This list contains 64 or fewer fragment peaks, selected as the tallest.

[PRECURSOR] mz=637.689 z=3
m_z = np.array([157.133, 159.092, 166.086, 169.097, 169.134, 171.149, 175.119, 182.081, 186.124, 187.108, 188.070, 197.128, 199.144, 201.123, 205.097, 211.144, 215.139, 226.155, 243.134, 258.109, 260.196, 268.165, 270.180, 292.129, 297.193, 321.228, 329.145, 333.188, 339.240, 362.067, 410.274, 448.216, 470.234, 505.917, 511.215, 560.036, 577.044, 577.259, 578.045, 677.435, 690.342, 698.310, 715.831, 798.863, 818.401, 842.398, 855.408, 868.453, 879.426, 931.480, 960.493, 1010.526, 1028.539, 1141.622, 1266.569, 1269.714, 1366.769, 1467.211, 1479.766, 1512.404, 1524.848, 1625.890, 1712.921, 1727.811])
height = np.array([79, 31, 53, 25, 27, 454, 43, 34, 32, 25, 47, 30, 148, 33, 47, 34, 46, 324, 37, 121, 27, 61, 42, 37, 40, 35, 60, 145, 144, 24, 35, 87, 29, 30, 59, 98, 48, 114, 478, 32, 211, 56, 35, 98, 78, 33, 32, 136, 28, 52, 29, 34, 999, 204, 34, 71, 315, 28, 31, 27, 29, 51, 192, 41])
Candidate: VVSTSAPKLPLQIEDASR
Confidence in the match: almost certain, 99%
Alternatives: -
Intensity explained: 66%
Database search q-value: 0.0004
Source protein: Aspartate--tRNA ligase, cytoplasmic (dars-1, Q03577)
Location: 168-185
Organism: Caenorhabditis elegans
Precursor neutral mass: 1910.045 Da
Termini: one end was not made by the enzyme
Labelled peaks: 1028.539 -> y9, 171.149 -> a2, 226.155 -> int. PK, 1366.769 -> y12, 690.342 -> y6, 1141.622 -> y10, 1712.921 -> y16, 199.144 -> b2, 333.188 -> y3, 339.240 -> int. PKL, 577.259 -> y5, 448.216 -> y4, 818.401 -> y7, 1269.714 -> y11, 268.165 -> b3-H2O, 931.480 -> y8, 1625.890 -> y15, 215.139 -> int. IE-CO, 175.119 -> y1, 297.193 -> int. APK, 243.134 -> int. IE, 410.274 -> int. APKL, 1010.526 -> y9-H2O, 211.144 -> int. LP, 677.435 -> int. PKLPLQ, 1524.848 -> y14, 187.108 -> int. VS, 169.097 -> int. AP

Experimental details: organism=Caenorhabditis elegans. Conditions of this sample: strain: syp-4::ha(ie29); gfp::cosa-1(meIs8); genotype: HA-tagged SYP-4, GFP-tagged COSA-1; material: meiotic nuclei from germline; time: young adult (48 hours after L1); medium: peptone-enriched nematode growth medium with E. coli OP50; treatment: bait: anti-HA antibody (SYP-4::HA); extract: anti-HA immunoprecipitation, in-gel digestion. Digestion protease: chymotrypsin.